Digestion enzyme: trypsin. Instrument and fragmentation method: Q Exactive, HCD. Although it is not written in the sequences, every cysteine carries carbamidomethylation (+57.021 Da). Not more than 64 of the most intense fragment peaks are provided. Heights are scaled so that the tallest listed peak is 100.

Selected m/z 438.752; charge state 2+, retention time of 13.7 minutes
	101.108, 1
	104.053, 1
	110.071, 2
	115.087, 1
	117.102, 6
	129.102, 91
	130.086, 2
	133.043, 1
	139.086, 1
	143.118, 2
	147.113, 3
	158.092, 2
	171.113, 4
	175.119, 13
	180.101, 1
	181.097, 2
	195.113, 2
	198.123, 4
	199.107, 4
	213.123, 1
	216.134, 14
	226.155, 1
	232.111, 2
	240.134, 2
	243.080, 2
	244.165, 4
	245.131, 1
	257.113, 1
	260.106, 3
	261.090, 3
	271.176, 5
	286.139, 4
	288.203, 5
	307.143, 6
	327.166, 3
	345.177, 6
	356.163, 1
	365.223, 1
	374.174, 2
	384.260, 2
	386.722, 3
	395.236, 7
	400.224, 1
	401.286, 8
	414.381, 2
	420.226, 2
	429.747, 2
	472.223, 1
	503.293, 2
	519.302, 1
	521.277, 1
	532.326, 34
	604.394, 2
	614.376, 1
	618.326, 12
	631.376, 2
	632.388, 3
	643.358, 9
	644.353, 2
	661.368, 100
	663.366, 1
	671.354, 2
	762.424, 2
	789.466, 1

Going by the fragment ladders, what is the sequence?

The precursor's neutral mass is 875.489 Da, given m/z 438.752 and charge 2+.

y ladder, read from the C-terminal end, beginning with water plus a proton (19.018):
y1 175.119: +156.101 = R
y2 288.203: +113.084 = L/I
y3 401.286: +113.083 = L/I
y4 532.326: +131.040 = M
y5 661.368: +129.042 = E
y6 789.466: +128.098 = K
The whole peptide (MH+) lies 87.03 above the last y ion, matching S

b ions: N-terminus first, starting mass one proton (1.007):
b2 216.134: +215.127 = a gap (could be K + S, in either order)
b3 345.177: +129.043 = E

Assigned peptide SKEMILR, theoretical mass 875.490 Da. Caveat: nothing in these steps tells L from I.

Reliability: firm
What each peak is: imm. K at 101.108, imm. M at 104.053, y1-NH3 at 158.092, y1 at 175.119, b2-H2O at 198.123, b2-NH3 at 199.107, b2 at 216.134, internal-EM-H2O at 243.080, internal-MI at 245.131, internal-EM at 261.090, y2-NH3 at 271.176, y2 at 288.203, b3-H2O at 327.166, b3 at 345.177, internal-EMI-H2O at 356.163, internal-EMI at 374.174, y3-NH3 at 384.260, y6-NH3^2 at 386.722, y6^2 at 395.236, y3 at 401.286, precursor-H2O^2 at 429.747, y4 at 532.326, y5-H2O at 643.358, y5 at 661.368, y6 at 789.466